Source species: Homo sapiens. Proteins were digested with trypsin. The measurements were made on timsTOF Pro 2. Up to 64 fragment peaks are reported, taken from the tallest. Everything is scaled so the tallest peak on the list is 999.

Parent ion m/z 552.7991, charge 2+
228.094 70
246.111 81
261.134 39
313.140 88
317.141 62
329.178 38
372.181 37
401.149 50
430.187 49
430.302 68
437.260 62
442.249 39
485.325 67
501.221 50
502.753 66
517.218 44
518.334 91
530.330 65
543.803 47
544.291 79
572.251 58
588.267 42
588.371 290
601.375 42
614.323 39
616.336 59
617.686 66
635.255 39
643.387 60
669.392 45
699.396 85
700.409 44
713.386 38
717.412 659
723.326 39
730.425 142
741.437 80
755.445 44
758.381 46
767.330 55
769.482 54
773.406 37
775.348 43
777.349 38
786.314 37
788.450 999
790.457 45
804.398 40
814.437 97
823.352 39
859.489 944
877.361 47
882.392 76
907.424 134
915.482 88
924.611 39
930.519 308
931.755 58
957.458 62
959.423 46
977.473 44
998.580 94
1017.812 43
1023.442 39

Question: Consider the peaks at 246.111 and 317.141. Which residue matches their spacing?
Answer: The observed gap, 71.030, agrees with the residue mass of alanine (A), 71.037.

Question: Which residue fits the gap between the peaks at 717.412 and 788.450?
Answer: Observed difference: 71.038. Matching residue: alanine (A). Residue mass: 71.037.

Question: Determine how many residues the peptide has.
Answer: Length: 12 residues.

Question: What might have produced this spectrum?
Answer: SSAAAEASAVLK
How sure: 99%

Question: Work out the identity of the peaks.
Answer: 430.302 [y4+]; 588.371 [y6+]; 717.412 [y7+]; 788.450 [y8+]; 859.489 [y9+]; 930.519 [y10+]; 246.111 [b3+]; 317.141 [b4+]; 517.218 [b6+]; 588.267 [b7+]; 699.396 [y7-H2O+]; 228.094 [b3-H2O+]; 543.803 [precursor-H2O++]; 544.291 [precursor-NH3++]

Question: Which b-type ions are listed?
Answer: b3, b4, b6 and b7.

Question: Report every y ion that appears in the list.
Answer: y4, y6, y7, y8, y9 and y10.

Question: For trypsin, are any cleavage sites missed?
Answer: There are none.

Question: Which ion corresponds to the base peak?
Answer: The ion observed at m/z 788.450 is y8+. It represents the last 8 residues (AEASAVLK), charge 1+.